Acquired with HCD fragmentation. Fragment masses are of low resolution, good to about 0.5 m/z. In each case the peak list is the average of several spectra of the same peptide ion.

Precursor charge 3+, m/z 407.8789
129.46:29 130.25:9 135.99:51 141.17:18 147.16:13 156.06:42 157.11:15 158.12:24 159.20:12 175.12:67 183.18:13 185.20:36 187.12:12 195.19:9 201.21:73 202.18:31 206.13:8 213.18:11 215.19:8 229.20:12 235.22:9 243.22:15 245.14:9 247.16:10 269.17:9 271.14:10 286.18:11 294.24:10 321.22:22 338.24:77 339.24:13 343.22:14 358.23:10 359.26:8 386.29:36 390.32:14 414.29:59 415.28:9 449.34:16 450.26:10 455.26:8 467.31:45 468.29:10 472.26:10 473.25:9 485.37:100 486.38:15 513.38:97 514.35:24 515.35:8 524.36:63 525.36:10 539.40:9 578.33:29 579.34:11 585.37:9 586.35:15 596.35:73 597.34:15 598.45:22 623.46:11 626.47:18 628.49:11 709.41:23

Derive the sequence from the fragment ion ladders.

Neutral mass 1220.615 Da (precursor m/z 407.8789, 3+).

y series read C-terminus first; origin at water plus a proton (19.018):
y1 175.12: +156.10 = R
y2 338.24: +163.12 = Y
y3 467.31: +129.07 = E
y4 596.35: +129.04 = E
y5 709.41: +113.06 = L/I
End of the y ladder to MH+: 512.21 = an unresolved gap

The b ions, taken from the N-terminus, build up from a proton (1.007):
b2 286.18: +285.17 = possibly E + R, or V + W (order not shown)
b3 343.22: +57.04 = G
b4 414.29: +71.07 = A
b5 513.38: +99.09 = V
b6 626.47: +113.09 = L/I

From these steps alone: (285.17 Da)GAVLEEYR. Any L could be I.

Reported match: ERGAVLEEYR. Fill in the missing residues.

The gap of 285.17 is ER, calculated 285.144.
Its calculated mass is 1220.615 Da, and the precursor gives 1220.615.

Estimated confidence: 0.99
Fragment ions:
513.38 b5
338.24 y2
596.35 y4
175.12 y1
524.36 b9^2
414.29 b4
135.99 imm. Y
467.31 y3
578.33 y4-H2O
158.12 y1-NH3
514.35 b5 M+1
709.41 y5
321.22 y2-NH3
626.47 b6
597.34 y4 M+1
343.22 b3
286.18 b2
468.29 y3 M+1
269.17 b2-NH3
415.28 b4 M+1